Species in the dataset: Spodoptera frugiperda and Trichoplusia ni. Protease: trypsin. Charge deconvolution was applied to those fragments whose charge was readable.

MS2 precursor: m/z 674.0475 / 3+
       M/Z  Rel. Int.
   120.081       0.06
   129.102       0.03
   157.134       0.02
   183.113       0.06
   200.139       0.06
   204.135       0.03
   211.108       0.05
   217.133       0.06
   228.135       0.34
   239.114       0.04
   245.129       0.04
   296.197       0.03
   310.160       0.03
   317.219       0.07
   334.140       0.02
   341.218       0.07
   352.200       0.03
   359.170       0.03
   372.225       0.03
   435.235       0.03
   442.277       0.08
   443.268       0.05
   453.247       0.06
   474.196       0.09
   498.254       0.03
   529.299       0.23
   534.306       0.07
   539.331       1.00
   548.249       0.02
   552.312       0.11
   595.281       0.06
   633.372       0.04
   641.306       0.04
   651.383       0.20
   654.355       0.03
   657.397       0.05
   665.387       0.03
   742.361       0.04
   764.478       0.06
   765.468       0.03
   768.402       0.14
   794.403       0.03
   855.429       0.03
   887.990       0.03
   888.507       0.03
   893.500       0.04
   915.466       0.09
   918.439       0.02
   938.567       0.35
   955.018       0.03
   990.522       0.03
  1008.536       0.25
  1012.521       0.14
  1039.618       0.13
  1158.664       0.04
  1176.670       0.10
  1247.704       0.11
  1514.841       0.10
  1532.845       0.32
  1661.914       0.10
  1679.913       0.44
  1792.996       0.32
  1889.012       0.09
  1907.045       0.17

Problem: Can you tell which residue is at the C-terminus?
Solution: Lysine, symbol K.

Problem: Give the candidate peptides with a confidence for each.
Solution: {"INLFGEVAHTPALKPDLGK": "secure, 99%"}

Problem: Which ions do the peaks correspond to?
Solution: y(16) at 1679.913, y(9) at 938.567, b(2) at 228.135, y(15) at 1532.845, y(17) at 1792.996, y(5) at 529.299, y(18) at 1907.045, y(10) at 1039.618, y(12) at 1247.704, y(15)-H2O at 1514.841, y(11) at 1176.670, y(16)-H2O at 1661.914, y(18)-H2O at 1889.012, b(3) at 341.218, y(3) at 317.219, immonium F at 120.081, a(2) at 200.139, y(6) at 657.397, b(2)-NH3 at 211.108, internal HT at 239.114, y(11)-H2O at 1158.664, y(1)-H2O at 129.102, y(17)-H2O++ at 887.990, y(2) at 204.135, y(13)-NH3++ at 665.387, internal FGE at 334.140

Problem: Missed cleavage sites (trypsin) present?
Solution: None were missed.